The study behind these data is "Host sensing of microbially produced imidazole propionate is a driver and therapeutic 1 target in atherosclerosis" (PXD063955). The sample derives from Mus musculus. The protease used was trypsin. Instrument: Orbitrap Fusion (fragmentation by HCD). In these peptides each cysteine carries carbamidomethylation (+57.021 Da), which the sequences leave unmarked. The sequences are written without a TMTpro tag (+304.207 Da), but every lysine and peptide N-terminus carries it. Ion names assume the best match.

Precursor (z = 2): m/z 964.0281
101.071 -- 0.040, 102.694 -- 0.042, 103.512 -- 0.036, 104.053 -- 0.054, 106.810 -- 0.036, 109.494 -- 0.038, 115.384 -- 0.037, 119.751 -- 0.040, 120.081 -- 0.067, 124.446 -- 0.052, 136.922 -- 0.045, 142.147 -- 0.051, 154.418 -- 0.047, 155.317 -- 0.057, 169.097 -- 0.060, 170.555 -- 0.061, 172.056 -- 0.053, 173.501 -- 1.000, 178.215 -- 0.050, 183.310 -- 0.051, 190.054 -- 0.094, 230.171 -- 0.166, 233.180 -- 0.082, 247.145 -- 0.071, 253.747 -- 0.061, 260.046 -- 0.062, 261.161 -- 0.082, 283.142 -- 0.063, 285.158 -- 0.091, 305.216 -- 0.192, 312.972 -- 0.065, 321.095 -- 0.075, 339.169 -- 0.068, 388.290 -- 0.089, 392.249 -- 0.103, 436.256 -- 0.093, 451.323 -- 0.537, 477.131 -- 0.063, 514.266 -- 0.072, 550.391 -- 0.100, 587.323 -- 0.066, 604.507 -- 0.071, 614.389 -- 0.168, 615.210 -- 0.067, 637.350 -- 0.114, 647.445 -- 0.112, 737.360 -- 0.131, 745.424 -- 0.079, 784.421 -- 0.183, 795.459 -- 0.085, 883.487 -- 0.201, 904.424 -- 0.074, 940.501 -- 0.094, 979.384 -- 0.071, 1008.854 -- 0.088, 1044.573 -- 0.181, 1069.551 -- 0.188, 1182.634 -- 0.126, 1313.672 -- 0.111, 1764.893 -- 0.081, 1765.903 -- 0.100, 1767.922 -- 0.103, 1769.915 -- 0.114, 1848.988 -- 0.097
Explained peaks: 104.053 imm M, 120.081 imm F, 305.216 intact tag, 392.249 b1, 451.323 y1, 614.389 y2, 637.350 b4, 745.424 y3, 784.421 b5, 883.487 b6, 940.501 b7, 1044.573 y6, 1069.551 b8, 1182.634 b9, 1313.672 b10
Peptide call: STGSFVGELMYK
Assignment confidence: near certain
Modifications: only the fixed ones; Molecular formula: C75[13C]14H141N15[15N]4O25S; Matched intensity: 35%; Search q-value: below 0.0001; Measured neutral mass: 1926.042 Da